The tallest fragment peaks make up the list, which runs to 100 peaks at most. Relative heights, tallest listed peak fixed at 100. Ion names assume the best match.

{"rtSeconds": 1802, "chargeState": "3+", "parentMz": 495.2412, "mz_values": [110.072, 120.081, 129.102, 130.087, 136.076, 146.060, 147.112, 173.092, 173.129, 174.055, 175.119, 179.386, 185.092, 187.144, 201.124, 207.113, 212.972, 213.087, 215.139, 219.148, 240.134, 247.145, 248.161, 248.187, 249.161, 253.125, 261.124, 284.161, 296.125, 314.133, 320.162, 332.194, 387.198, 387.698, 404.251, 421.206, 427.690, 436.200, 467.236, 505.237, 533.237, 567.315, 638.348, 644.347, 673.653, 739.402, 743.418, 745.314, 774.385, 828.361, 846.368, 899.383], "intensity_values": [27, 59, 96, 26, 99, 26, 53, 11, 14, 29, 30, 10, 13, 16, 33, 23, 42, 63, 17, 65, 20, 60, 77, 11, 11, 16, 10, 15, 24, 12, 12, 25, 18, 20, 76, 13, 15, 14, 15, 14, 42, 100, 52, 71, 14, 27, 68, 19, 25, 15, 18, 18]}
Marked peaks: 147.11 is y1, 248.16 is y2, 404.25 is y4, 567.32 is y5, 284.16 is y5++, 638.35 is y6, 739.40 is y7, 533.24 is b4, 745.31 is b6, 846.37 is b7, 129.10 is y1-H2O, 130.09 is y1-NH3, 467.24 is y9-H2O++, 240.13 is b2-H2O, 828.36 is b7-H2O, 899.38 is b8-H2O, 296.13 is internal-PDT-H2O, 314.13 is internal-PDT, 320.16 is internal-YGV, 421.21 is internal-YGVT, 136.08 is imm(Y)
Call: KEGW[Dioxidation]PDTAYGVTK - highly likely, 85%
PTMs: dioxidation on W4
Explained intensity: 49%
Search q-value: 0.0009
Species: Bos taurus

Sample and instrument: Sample origin: Bos taurus. Recorded for this sample: strain: German Holstein; material: kidney cortex and medulla; medium: total mixed ration, 15% crude protein. Proteolysis: trypsin. Instrument of acquisition: Q Exactive HF.